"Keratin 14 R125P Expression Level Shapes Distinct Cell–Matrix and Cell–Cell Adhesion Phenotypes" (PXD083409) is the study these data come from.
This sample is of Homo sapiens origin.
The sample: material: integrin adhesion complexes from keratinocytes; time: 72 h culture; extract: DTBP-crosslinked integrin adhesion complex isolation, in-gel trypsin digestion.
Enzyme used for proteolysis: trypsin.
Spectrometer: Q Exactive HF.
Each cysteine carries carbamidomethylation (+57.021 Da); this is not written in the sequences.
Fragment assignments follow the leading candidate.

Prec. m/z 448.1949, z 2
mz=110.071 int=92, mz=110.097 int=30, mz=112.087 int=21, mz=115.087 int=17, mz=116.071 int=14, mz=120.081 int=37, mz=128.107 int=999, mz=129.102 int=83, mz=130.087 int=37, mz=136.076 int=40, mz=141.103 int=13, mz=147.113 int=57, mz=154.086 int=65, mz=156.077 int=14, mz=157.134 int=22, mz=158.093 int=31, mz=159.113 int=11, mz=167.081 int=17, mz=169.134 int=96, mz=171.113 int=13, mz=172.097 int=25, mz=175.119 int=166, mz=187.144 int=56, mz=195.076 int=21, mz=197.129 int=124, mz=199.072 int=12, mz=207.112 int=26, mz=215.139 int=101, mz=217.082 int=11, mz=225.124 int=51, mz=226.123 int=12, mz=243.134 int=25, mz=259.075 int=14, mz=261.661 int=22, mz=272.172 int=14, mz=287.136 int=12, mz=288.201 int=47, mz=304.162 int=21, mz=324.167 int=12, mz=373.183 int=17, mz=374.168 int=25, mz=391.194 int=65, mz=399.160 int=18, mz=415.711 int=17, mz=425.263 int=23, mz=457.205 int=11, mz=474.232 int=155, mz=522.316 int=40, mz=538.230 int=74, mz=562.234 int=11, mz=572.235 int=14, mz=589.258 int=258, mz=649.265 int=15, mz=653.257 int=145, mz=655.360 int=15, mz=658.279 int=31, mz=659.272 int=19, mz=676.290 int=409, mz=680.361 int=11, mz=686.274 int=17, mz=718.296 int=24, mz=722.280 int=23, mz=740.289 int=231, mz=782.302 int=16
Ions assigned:
175.119: y1 +R
391.194: y3 +TD
538.230: y4 +M[+15.9949]
782.302: y6 +DE
158.093: y1-NH3
373.183: y3-H2O
374.168: y3-NH3
474.232: y4-CH4SO
649.265: y5-H2O
718.296: y6-CH4SO
112.087: imm(R-NH3)
Candidate sequences:
1. LDEM[+15.9949]TDR [fairly high]
Mods: oxidation on M4
Error: -0.1 ppm
Share of listed intensity explained: 15%
Protein match: Probable ATP-dependent RNA helicase DDX23 (DDX23, Q9BUQ8)
Taxon: Homo sapiens